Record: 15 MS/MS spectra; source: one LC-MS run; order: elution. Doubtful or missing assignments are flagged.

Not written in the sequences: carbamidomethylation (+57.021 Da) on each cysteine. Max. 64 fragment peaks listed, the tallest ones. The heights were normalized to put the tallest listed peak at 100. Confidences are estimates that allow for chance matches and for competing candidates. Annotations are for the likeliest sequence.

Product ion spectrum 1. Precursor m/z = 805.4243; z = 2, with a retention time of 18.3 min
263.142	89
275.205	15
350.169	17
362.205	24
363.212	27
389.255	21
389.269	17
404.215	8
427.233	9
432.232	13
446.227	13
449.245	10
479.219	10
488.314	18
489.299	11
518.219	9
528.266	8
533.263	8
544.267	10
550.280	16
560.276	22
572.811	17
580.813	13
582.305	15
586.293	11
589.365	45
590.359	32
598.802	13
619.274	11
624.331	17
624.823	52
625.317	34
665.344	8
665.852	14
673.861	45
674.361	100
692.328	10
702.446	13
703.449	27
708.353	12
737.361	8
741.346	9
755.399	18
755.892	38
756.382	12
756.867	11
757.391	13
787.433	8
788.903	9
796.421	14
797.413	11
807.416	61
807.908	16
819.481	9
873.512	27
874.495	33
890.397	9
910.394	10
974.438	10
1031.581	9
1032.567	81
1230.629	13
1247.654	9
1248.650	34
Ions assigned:
263.142: b2+
275.205: y2+
350.169: YVS internal
362.205: b3+
389.255: y3+
449.245: b4+
488.314: y4+
560.276: b5-H2O+
589.365: y5+
624.823: y12++
665.344: y13-H2O++
665.852: y13-NH3++
674.361: y13++
702.446: y6+
755.892: y14++
796.421: p-H2O++
874.495: y8+
890.397: b9-H2O+
1032.567: y10+
1230.629: y12-H2O+
1248.650: y12+
Top hit: VYVSEGTGN(deam)ITVNKK 95%
Elemental formula: C70H116N18O25

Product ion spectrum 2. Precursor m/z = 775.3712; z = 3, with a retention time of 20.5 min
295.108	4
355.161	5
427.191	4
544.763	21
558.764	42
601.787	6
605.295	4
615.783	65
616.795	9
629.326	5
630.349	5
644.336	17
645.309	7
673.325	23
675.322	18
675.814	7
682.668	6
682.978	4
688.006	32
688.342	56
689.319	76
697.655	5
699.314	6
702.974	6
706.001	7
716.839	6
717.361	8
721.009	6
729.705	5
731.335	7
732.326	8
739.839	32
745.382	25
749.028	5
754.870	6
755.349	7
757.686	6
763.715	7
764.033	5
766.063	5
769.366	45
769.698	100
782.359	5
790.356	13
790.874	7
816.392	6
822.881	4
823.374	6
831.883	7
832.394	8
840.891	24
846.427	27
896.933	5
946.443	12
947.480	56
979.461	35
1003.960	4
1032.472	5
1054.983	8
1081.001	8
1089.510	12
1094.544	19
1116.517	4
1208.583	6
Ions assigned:
427.191: TPNN internal
558.764: b10++
615.783: b11++
644.336: y6+
673.325: y12++
688.006: y19+++
688.342: y19+++ isotope
689.319: b12++
699.314: b7-H2O+
731.335: b13-NH3++
739.839: b13++
745.382: y7+
754.870: y13++
769.366: p-H2O+++
769.698: p-NH3+++
790.356: b14++
816.392: b8+
831.883: b15-H2O++
840.891: b15++
846.427: y8+
946.443: b17++
947.480: y9+
979.461: b9+
1081.001: b20-NH3++
1089.510: b20++
1094.544: y10+
1116.517: b10+
1208.583: y11+
Top hit: FN(deam)GGRPSVYHNFTTTPNNTAK 90%
Elemental formula: C102H150N30O33

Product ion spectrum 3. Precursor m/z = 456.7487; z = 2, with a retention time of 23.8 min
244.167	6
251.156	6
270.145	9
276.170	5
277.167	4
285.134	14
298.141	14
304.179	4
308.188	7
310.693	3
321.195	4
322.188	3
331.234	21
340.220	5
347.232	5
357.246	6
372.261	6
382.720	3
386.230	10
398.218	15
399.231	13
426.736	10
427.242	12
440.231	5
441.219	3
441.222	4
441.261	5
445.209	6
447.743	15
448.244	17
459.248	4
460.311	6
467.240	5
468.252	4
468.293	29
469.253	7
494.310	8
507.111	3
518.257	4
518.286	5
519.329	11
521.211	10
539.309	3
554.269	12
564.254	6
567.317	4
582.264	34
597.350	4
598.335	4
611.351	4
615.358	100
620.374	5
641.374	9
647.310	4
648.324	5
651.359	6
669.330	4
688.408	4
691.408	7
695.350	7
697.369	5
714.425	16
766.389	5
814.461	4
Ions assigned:
270.145: a3+
285.134: FH internal
298.141: b3+
308.188: y5++
322.188: HIA internal
331.234: y3+
386.230: y7++
398.218: FHI internal
441.222: GVFH internal
445.209: b4+
447.743: p-H2O++
448.244: p-NH3++
468.293: y4+
469.253: FHIA internal
554.269: a5+
564.254: b5-H2O+
582.264: b5+
598.335: y5-NH3+
615.358: y5+
695.350: b6+
714.425: y6+
766.389: b7+
Top hit: (+26)-DGVFHIAK 90%

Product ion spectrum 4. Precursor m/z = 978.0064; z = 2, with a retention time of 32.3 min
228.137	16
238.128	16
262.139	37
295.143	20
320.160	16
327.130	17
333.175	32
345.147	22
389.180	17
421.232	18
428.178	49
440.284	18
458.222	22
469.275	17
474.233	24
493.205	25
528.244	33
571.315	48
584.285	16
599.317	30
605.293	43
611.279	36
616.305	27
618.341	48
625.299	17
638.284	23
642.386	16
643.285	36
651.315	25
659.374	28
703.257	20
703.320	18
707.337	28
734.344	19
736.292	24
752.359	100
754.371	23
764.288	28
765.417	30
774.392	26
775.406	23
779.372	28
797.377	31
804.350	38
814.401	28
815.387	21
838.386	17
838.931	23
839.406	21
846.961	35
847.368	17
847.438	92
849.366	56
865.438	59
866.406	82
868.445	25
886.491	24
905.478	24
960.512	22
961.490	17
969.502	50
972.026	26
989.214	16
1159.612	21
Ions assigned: no ion series assigned
Top hit: unknown

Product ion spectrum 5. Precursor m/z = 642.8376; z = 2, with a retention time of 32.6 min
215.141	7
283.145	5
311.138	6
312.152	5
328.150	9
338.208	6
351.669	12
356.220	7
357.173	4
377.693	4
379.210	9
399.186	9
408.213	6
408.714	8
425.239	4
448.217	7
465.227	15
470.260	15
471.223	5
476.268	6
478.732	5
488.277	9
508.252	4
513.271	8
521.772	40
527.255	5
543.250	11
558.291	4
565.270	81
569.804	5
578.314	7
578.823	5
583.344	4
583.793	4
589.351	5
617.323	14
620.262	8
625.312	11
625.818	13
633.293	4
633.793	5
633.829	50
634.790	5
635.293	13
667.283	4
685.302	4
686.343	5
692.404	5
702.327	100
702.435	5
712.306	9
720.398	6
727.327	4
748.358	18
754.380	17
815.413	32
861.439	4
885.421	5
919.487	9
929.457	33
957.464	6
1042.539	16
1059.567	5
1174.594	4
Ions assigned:
215.141: a2+
283.145: y5++
338.208: b3-H2O+
351.669: y6++
356.220: b3+
379.210: y3+
408.213: y7++
465.227: y8++
470.260: b4+
508.252: y4+
513.271: y9-NH3++
521.772: y9++
565.270: y5+
569.804: y10-NH3++
578.314: y10++
583.344: b5+
633.829: p-H2O++
685.302: y6-NH3+
692.404: a6+
702.327: y6+
720.398: b6+
815.413: y7+
929.457: y8+
1042.539: y9+
Top hit: EILNIHGEGFR 99%
Elemental formula: C57H89N17O17
Peptide ends: one end was not made by the enzyme

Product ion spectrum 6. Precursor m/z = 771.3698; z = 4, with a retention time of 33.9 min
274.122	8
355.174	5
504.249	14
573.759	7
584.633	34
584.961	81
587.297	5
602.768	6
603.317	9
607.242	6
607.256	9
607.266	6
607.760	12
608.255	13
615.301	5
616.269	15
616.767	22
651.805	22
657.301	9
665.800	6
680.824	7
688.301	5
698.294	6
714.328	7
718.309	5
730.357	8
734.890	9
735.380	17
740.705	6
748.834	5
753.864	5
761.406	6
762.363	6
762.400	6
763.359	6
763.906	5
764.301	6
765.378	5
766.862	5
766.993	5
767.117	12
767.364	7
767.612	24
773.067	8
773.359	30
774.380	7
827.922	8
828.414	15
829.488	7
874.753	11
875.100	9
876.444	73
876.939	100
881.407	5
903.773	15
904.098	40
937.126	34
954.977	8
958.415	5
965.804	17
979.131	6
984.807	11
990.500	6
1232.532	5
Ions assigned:
274.122: b2+
355.174: b3-H2O+
584.961: y16+++
607.266: b12-H2O++
607.760: b12-NH3++
616.269: b12++
616.767: b12++ isotope
657.301: b13-NH3++
665.800: b13++
714.328: b14++
735.380: y13++
766.862: p-H2O++++
767.117: p-NH3++++
767.364: p-NH3++++ isotope
767.612: p-NH3++++ 2nd isotope
828.414: y15++
875.100: y25+++
876.939: y16++
904.098: y26+++
937.126: y27+++
954.977: y18++
990.500: y19++
Top hit: WSVSGDREDAAGVPDAPSHFQ(deam)HTAGLVFK 55%

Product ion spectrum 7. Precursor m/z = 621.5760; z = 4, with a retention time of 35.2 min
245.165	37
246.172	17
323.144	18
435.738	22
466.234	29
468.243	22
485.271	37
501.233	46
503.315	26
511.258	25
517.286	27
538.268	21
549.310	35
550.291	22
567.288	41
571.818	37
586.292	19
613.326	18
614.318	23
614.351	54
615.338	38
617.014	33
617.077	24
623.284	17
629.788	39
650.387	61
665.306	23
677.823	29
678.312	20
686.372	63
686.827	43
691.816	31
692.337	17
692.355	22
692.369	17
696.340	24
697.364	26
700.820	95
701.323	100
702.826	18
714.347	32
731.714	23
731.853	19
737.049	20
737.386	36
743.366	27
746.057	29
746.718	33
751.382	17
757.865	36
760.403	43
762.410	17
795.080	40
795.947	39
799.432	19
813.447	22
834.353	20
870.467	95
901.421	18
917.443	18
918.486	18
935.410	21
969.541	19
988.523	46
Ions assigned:
435.738: y7++
466.234: b5+
485.271: y8++
503.315: y4+
538.268: b16+++
567.288: b6+
629.788: b12++
650.387: y5+
665.306: b13++
691.816: b14-H2O++
696.340: b7-H2O+
700.820: b14++
701.323: b14++ isotope
714.347: b7+
813.447: y6+
870.467: y7+
969.541: y8+
Top hit: HAASVTFGEKDDAAIVGYFVEKK selected as M+1 90%
Elemental formula: C113H172N28O35

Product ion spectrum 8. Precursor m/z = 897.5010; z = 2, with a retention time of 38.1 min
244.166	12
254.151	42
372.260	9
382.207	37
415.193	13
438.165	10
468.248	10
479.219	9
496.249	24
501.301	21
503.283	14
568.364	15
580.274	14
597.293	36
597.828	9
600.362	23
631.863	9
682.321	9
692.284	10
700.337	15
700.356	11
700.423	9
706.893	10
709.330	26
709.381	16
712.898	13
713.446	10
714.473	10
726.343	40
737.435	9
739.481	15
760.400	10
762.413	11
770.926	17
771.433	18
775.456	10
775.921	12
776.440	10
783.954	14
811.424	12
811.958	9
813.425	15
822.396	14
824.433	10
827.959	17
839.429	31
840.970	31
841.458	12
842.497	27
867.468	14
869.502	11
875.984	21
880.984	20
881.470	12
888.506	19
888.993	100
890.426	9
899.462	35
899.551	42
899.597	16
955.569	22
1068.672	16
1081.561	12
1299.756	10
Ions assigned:
244.166: y2+
254.151: b2+
372.260: y3+
382.207: b3+
479.219: b4-NH3+
496.249: b4+
501.301: y4+
580.274: b5-NH3+
597.293: b5+
600.362: y5+
706.893: y12++
713.446: y6+
726.343: b6+
762.413: y13-NH3++
770.926: y13++
771.433: y13++ isotope
775.921: b13++
811.424: a7+
822.396: b7-NH3+
827.959: y14++
839.429: b7+
842.497: y7+
888.506: p-H2O++
888.993: p-NH3++
955.569: y8+
1068.672: y9+
1081.561: b9+
Top hit: (+26)-LNQNTEIIELVEKPK 90%

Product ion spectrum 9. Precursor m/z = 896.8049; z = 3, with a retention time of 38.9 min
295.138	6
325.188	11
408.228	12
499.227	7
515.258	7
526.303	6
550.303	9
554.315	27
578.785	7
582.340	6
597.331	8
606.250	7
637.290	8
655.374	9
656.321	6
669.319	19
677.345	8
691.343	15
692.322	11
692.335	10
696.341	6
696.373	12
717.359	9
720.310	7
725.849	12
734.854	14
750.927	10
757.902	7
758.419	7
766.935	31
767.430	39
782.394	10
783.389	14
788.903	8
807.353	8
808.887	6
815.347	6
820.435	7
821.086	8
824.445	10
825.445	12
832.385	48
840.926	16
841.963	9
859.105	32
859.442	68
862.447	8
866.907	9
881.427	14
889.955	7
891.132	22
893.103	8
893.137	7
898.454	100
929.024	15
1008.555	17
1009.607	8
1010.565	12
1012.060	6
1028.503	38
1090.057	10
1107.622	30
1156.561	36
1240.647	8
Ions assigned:
325.188: PVQ internal
554.315: y10++
582.340: y5+
669.319: b7+
696.373: y6+
758.419: y15-NH3++
766.935: y15++
767.430: y15++ isotope
815.347: b8-NH3+
824.445: y7+
832.385: b8+
891.132: p-NH3+++
929.024: y18++
1008.555: y9+
1010.565: y19++
1028.503: b10+
1107.622: y10+
1156.561: b11+
Top hit: IPGN(deam)GTQYPVQPGASIVIAQNAINHK 75%; alternatively PIGN(deam)GTQYPVQPGASIVIAQNAINHK 5%

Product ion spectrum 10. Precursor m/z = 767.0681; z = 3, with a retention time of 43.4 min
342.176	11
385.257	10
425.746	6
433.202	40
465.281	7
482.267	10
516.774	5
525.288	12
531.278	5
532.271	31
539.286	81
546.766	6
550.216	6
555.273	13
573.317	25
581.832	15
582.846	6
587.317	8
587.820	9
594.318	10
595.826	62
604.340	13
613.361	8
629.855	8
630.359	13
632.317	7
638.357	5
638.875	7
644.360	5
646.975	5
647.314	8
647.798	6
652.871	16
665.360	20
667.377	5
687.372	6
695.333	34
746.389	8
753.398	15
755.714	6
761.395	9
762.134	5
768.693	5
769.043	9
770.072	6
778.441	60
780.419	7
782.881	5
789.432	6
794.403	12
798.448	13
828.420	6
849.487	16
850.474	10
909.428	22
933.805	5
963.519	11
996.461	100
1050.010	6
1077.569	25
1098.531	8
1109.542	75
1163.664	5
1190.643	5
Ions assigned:
342.176: NNI internal
433.202: y4+
465.281: b4+
482.267: b9++
532.271: y5+
539.286: b10++
546.766: y10-NH3++
555.273: y10++
587.317: b11-NH3++
587.820: b11-NH3++ isotope
594.318: b5+
595.826: b11++
665.360: b6+
687.372: b13-NH3++
695.333: y6+
753.398: b14++
778.441: b7+
794.403: y7+
849.487: b8+
909.428: y8+
963.519: b9+
996.461: y9+
1077.569: b10+
1109.542: y10+
1190.643: b11+
Top hit: THLLEAIANNIISDVYVN(deam)GNK 80%; alternatively THLLEAIANNIISDVYVNGN(deam)K 20%

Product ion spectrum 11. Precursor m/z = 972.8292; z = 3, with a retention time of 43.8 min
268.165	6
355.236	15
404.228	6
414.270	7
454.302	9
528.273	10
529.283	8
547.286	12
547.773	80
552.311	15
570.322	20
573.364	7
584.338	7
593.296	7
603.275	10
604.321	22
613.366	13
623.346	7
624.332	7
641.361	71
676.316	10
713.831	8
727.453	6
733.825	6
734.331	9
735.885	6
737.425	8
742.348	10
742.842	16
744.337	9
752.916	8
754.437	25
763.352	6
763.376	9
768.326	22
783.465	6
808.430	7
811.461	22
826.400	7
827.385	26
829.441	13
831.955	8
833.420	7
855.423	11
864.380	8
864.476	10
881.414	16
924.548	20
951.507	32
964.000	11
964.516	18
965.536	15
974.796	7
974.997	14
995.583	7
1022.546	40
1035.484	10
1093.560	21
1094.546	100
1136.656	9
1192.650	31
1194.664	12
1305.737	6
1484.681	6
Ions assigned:
268.165: IPG internal
547.773: y10++
604.321: y11++
768.326: b6+
827.385: y7+
829.441: y16-H2O++
864.380: b7-NH3+
881.414: b7+
1035.484: b9-H2O+
1094.546: y10+
Top hit: NTYFNQITASTQGGLIIPGIYSLSN(deam)SR 50%; alternatively NTYFNQITASTQGGLIIPGIYSLSNSR(cit) 5%

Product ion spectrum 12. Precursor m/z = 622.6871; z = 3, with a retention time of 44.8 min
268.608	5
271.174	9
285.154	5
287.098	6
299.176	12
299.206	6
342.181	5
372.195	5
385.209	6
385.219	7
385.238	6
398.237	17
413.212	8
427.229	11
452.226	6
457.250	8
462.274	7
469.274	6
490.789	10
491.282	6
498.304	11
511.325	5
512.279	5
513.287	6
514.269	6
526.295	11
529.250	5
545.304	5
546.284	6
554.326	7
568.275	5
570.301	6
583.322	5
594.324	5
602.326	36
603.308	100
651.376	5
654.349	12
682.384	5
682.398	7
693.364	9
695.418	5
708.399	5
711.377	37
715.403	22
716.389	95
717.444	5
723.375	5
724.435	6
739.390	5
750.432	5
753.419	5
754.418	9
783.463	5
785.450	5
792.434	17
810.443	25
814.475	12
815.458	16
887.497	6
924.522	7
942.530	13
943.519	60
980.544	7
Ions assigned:
271.174: a4+
285.154: LGN internal
287.098: GNN(deam) internal
299.176: b4+
299.206: y3-H2O+
427.229: b6+
498.304: a7+
526.295: b7+
546.284: y5+
603.308: y6+
654.349: b9+
693.364: b10-H2O+
711.377: b10+
716.389: y7+
792.434: b11-H2O+
810.443: b11+
815.458: y8+
943.519: y10+
980.544: b13+
Top hit: GAGIGAVAGGVIGAVLGNN(deam)LGK 55%; alternatively GAGIGAVAGGVIGAVLGN(deam)NLGK 40%

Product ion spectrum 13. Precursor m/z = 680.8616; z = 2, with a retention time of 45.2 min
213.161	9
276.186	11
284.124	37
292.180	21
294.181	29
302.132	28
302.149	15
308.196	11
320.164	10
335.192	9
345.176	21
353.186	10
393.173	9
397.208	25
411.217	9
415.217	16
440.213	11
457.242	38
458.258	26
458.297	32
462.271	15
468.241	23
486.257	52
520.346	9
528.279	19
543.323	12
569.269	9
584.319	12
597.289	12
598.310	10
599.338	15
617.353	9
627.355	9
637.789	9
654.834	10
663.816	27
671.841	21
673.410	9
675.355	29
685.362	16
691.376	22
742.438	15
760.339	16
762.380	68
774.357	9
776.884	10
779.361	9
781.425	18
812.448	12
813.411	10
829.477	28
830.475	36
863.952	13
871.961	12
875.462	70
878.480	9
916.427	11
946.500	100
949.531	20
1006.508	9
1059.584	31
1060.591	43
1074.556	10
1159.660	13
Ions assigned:
284.124: b3-H2O+
294.181: y2+
302.132: b3+
397.208: b4-H2O+
415.217: b4+
440.213: y3-NH3+
457.242: y3+
458.258: a5+
468.241: b5-H2O+
486.257: b5+
528.279: y4+
599.338: b6+
675.355: y5+
762.380: y6+
875.462: y7+
946.500: y8+
1059.584: y9+
Top hit: N(deam)SVLALSFAYKF 99%
Elemental formula: C66H97N13O18

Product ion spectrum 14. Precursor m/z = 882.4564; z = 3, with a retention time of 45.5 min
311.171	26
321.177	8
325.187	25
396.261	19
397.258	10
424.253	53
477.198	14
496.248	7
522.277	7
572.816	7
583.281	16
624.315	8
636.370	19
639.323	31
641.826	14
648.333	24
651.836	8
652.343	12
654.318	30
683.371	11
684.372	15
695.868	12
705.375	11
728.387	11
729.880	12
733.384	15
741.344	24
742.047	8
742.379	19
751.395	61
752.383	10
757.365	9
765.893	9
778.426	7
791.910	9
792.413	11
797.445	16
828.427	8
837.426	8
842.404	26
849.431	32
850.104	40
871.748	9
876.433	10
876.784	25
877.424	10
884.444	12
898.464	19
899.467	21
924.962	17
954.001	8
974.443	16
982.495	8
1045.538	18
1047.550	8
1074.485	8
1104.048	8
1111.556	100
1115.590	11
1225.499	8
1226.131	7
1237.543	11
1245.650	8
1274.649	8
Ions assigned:
311.171: b3+
325.187: PNI internal
396.261: a4+
424.253: b4+
477.198: FN(deam)DV internal
636.370: y5+
651.836: y11++
652.343: y11++ isotope
684.372: b6+
733.384: y6-H2O+
751.395: y6+
765.893: y13++
797.445: b7+
849.431: y22+++
876.784: p-NH3+++
898.464: y7+
899.467: y7+ isotope
924.962: y16++
1045.538: y8+
1111.556: y19++
1115.590: b10+
1245.650: y10+
Top hit: VPNIPYLFGNLDGTVFFN(deam)DVFKK 98%
Elemental formula: C128H185N27O34

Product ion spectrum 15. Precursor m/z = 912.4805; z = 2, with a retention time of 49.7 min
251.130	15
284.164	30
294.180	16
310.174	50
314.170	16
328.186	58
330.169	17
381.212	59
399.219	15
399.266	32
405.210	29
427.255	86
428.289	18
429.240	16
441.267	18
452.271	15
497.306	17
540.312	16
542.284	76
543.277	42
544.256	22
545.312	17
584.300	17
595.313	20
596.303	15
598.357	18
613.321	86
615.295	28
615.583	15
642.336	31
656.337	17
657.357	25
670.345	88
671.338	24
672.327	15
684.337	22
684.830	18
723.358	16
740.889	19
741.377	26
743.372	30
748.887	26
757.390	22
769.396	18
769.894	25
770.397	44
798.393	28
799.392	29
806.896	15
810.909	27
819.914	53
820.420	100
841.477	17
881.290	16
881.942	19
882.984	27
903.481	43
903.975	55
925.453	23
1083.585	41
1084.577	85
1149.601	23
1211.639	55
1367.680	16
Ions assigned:
294.180: y2+
310.174: b3-H2O+
328.186: b3+
427.255: b4+
542.284: b5+
595.313: b6-H2O+
613.321: b6+
670.345: b7+
723.358: b8-H2O+
741.377: b8+
743.372: y6+
748.887: y15++
798.393: b9+
799.392: b9+ isotope
903.481: p-H2O++
903.975: p-NH3++
1083.585: y10+
1211.639: y12+
Top hit: (+26)-TSIVDAGAGIGLNSTFFK 90%

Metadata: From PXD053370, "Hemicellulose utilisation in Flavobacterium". Species: Flavobacterium sp. F52. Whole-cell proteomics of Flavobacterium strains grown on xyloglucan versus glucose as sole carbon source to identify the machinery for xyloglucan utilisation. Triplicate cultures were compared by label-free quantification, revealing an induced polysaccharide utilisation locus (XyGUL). Sample conditions: strain: DSM2064 (UW101); material: whole cells; medium: minimal A medium with glucose. The enzyme used for digestion was trypsin. Run on Orbitrap Fusion.